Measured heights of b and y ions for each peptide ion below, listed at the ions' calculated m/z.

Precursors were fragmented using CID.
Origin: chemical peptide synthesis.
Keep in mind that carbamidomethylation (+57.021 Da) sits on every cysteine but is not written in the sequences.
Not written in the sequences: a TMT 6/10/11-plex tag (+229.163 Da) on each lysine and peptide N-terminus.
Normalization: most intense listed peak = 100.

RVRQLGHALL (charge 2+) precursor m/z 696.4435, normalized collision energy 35
316.2231	2	y3
376.2267	1	y7++
386.2713	9	b1
441.7954	2	b5++
453.2820	3	y4
454.2773	2	y8++
470.3061	10	b6++
485.3397	2	b2
503.8115	3	y9++
510.3035	4	y5
538.8356	24	b7++
574.3541	41	b8++
623.3875	11	y6
630.8962	100	b9++
641.4409	14	b3
751.4461	2	y7
769.4995	2	b4
882.5835	4	b5
907.5472	4	y8
939.6049	4	b6
1006.6156	14	y9

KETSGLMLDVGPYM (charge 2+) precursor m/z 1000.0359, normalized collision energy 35
313.1216	1	y2
410.1744	6	y3
467.1959	7	y4
566.2643	4	y5
587.4281	2	b1
603.3519	11	b7++
659.8939	9	b8++
681.2913	3	y6
717.4073	100	b9++
766.9415	33	b10++
794.3753	3	y7
795.4523	44	b11++
817.5184	2	b3
843.9787	5	b12++
904.5504	3	b4
925.4158	18	y8
961.5718	2	b5
1074.6559	9	b6
1205.6964	11	b7
1318.7805	14	b8
1433.8074	21	b9
1532.8759	20	b10
1589.8973	13	b11

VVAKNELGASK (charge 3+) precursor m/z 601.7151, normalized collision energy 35
188.6415	1	y1++
329.2386	19	b1
376.2757	21	y1
428.3070	18	b2
463.3078	13	y2
474.2716	6	y7++
485.8261	26	b5++
499.3441	8	b3
534.3448	9	y3
550.3474	100	b6++
591.3663	55	y4
606.8895	6	b7++
635.4002	15	b8++
652.9006	13	y8++
670.9188	16	b9++
688.4191	21	y9++
704.4504	27	y5
714.4348	20	b10++
737.9533	51	y10++
833.4930	4	y6
856.6021	5	b4
947.5359	6	y7
1099.6876	1	b6

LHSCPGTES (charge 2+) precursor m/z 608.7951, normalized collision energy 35
336.1401	2	y3
343.2543	4	b1
364.1916	3	b4++
393.1616	16	y4
437.6716	2	y8++
441.2287	12	b6++
480.3132	15	b2
490.2144	75	y5
491.7525	32	b7++
556.2738	100	b8++
567.3452	17	b3
650.2450	5	y6
727.3759	82	b4
737.2770	5	y7
874.3359	2	y8
881.4501	5	b6
982.4977	4	b7